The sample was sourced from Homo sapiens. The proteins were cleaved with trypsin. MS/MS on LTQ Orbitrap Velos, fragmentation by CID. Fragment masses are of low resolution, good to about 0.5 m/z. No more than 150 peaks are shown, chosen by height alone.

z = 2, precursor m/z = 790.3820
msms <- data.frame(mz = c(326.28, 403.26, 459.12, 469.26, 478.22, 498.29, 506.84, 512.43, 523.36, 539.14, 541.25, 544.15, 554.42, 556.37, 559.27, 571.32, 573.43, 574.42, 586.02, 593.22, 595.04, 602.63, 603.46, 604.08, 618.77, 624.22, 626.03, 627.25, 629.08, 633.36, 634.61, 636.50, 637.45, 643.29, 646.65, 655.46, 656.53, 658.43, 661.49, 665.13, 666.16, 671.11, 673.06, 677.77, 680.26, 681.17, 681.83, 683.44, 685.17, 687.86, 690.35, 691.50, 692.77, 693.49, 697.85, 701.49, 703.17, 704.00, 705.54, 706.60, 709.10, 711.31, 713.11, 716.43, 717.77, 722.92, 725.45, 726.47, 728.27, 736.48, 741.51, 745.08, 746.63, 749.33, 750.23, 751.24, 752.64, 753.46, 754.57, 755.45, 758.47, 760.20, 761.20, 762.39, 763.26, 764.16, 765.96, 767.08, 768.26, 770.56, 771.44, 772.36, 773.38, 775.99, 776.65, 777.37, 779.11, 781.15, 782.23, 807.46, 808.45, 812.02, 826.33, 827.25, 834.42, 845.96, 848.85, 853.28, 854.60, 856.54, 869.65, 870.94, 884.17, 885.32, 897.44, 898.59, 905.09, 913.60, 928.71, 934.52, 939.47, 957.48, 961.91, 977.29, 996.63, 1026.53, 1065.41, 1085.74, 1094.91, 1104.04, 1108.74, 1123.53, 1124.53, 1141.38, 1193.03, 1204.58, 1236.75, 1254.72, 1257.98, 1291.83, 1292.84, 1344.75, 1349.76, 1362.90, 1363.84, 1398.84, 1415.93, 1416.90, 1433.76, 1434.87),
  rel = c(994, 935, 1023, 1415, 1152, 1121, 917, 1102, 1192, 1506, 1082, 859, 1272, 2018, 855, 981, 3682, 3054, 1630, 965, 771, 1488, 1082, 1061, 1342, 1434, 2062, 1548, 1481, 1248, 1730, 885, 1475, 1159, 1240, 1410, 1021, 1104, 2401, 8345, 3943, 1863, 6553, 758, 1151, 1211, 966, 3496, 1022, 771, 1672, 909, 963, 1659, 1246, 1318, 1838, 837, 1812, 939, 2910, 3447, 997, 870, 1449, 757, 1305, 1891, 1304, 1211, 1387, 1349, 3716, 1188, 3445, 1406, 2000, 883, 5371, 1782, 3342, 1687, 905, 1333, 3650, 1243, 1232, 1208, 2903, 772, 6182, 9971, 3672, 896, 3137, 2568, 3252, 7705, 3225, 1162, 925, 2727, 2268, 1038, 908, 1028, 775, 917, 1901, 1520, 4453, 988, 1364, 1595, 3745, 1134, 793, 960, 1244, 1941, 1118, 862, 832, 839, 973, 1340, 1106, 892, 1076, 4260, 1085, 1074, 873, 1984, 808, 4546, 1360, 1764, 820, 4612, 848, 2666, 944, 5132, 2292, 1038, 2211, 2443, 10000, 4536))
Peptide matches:
1. IVILDEADSM(ox)TSAAQ - 99%
PTMs: oxidation on M10
Formula: C65H110N16O27S
Theoretical neutral mass: 1578.7447 Da
Intensity explained: 28%
Precursor neutral mass: 1578.749 Da
Fragment matches: 326.28 = b3, 554.42 = b5, 624.22 = y6, 655.46 = a6, 683.44 = b6, 711.31 = y7, 736.48 = b7-H2O, 754.57 = b7, 755.45 = b7 iso1, 781.15 = p-H2O²⁺, 826.33 = y8, 827.25 = y8 iso1, 869.65 = b8, 897.44 = y9, 898.59 = y9 iso1, 1026.53 = y10, 1141.38 = y11, 1204.58 = b11, 1254.72 = y12, 1291.83 = b12, 1292.84 = b12 iso1, 1344.75 = b13-H2O, 1362.90 = b13, 1363.84 = b13 iso1, 1433.76 = b14, 1434.87 = b14 iso1